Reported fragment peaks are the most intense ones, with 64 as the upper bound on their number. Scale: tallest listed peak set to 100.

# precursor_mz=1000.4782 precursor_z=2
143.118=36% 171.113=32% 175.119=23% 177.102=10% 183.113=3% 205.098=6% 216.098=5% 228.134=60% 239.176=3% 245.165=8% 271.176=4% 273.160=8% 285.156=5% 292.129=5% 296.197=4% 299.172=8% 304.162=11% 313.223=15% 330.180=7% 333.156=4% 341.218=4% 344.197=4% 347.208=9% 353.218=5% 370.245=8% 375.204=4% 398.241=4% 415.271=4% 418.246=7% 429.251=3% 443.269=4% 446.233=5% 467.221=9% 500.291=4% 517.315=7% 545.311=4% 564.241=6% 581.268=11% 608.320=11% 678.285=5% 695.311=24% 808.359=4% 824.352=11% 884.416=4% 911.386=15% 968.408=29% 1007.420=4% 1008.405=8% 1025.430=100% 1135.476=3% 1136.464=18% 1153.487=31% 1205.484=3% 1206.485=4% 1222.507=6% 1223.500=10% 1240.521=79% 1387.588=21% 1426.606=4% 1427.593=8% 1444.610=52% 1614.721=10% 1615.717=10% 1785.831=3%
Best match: SKAVGLGFSQGGSENNYER 0.95
PTMs: none
Monoisotopic mass: 1998.9395 Da
Precursor mass error: +1.2 ppm
Observed mass: 1998.942 Da
Peptide ends: one end was not made by the enzyme
Stretches of unproven order: S1-V4, G5-L6
Assigned peaks:
175.119: y(1)
304.162: y(2)
467.221: y(3)
581.268: y(4)
695.311: y(5)
824.352: y(6)
911.386: y(7)
968.408: y(8)
1025.430: y(9)
1153.487: y(10)
1240.521: y(11)
1387.588: y(12)
1444.610: y(13)
1614.721: y(15)
564.241: y(4)-NH3
678.285: y(5)-NH3
1007.420: y(9)-H2O
1008.405: y(9)-NH3
1135.476: y(10)-H2O
1136.464: y(10)-NH3
1222.507: y(11)-H2O
1223.500: y(11)-NH3
1426.606: y(13)-H2O
1427.593: y(13)-NH3
143.118: internal AV-CO
171.113: internal AV
177.102: internal GF-CO
205.098: internal GF
216.098: internal SQ
228.134: internal AVG
292.129: internal GFS
341.218: internal AVGL
375.204: internal GLGF
1615.717: y(15) isotope

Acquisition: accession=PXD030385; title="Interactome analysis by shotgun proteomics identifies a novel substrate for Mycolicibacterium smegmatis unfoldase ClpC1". The sample was sourced from Mycolicibacterium smegmatis MC2 155. Cleaved with trypsin. Mass spectrometer: Q Exactive.